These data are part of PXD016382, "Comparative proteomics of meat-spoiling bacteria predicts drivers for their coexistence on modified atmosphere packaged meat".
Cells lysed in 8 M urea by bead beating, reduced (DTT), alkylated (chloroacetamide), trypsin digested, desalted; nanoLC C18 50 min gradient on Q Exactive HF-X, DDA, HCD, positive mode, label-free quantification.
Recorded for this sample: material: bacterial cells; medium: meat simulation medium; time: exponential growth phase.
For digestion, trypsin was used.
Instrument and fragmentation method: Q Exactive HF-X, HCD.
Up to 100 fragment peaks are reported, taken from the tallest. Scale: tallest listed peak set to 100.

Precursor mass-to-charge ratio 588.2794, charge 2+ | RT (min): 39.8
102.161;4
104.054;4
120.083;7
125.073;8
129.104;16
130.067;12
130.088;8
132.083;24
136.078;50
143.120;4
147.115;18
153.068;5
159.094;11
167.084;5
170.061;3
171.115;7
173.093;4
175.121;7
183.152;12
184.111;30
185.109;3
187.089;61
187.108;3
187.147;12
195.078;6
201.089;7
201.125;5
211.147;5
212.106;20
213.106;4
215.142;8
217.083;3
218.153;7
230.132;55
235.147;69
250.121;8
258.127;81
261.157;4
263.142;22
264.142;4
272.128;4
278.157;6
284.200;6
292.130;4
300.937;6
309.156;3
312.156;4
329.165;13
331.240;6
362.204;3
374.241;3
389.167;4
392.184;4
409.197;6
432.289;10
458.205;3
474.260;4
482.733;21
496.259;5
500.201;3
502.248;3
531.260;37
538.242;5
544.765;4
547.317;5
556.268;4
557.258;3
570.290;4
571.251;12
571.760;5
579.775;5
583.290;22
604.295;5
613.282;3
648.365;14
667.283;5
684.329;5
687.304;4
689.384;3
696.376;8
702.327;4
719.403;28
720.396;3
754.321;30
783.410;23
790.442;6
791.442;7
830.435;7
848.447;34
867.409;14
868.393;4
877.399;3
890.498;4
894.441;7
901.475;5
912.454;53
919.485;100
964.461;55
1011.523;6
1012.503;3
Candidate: NPPISEEMMK
Match probability: 0.90
Molecular formula: C49H82N12O17S2; Calculated mass: 1174.5362 Da; Bond coverage: 9 of 9; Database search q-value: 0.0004; Neutral mass: 1174.544 Da
Ions assigned: M immonium (104.054), y1-18 (129.104), y1-17 (130.088), y1 (147.115), a2 (184.111), b2-17 (195.078), b2 (212.106), y2 (278.157), b3-17 (292.130), b3 (309.156), y3 (409.197), y8^2+ (482.733), y9^2+ (531.260), y4 (538.242), int(PISEE) (556.268), prec-17^2+ (579.775), y5 (667.283), y6 (754.321), y7 (867.409), y8 (964.461)
Looks chimeric with: AWAEATDTIAK [z=2] - y2 (218.153), b2 (258.127), b3 (329.165), y3 (331.240), y4 (432.289), y5 (547.317), y6 (648.365), y7 (719.403), y8 (848.447), y9 (919.485)